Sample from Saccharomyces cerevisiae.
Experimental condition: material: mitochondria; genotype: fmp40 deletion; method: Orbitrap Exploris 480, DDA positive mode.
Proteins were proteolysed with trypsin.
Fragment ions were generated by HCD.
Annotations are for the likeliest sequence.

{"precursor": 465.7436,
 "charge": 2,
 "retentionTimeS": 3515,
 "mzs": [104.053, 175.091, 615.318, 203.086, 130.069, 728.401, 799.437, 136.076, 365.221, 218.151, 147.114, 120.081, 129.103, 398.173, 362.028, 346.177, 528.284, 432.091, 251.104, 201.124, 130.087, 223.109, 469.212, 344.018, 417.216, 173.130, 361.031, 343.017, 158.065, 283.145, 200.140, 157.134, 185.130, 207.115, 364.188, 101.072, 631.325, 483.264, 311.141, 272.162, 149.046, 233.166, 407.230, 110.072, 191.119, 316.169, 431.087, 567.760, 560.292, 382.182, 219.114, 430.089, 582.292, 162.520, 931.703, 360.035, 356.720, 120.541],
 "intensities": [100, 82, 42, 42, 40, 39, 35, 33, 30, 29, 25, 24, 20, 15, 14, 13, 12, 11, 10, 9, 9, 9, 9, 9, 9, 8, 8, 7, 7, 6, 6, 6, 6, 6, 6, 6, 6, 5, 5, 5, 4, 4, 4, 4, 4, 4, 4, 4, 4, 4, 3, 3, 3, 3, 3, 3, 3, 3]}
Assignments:
147.114  y1
218.151  y2
365.221  y3
528.284  y4
615.318  y5
728.401  y6
799.437  y7
203.086  b2
316.169  b3
129.103  y1-18
130.087  y1-17
200.140  y2-18
201.124  y2-17
175.091  a2
157.134  internal-AL-28
185.130  internal-AL
191.119  internal-FA-28
219.114  internal-FA
223.109  internal-SY-28
251.104  internal-SY
272.162  internal-ALS
283.145  internal-YF-28
311.141  internal-YF
346.177  internal-LSY-18
364.188  internal-LSY
398.173  internal-SYF
469.212  internal-SYFA
104.053  Imm-M
120.081  Imm-F
136.076  Imm-Y
Call: MALSYFAK
Estimated confidence: 0.99
Close rivals: none
Theoretical neutral mass: 929.4681 Da; Backbone bonds with an ion: 7 of 7; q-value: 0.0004; Protein: Non-selective voltage-gated ion channel 1 (POR1, P04840); Protein positions: 167-174; Precursor neutral mass: 929.473 Da; Cleavage: one end was not made by the enzyme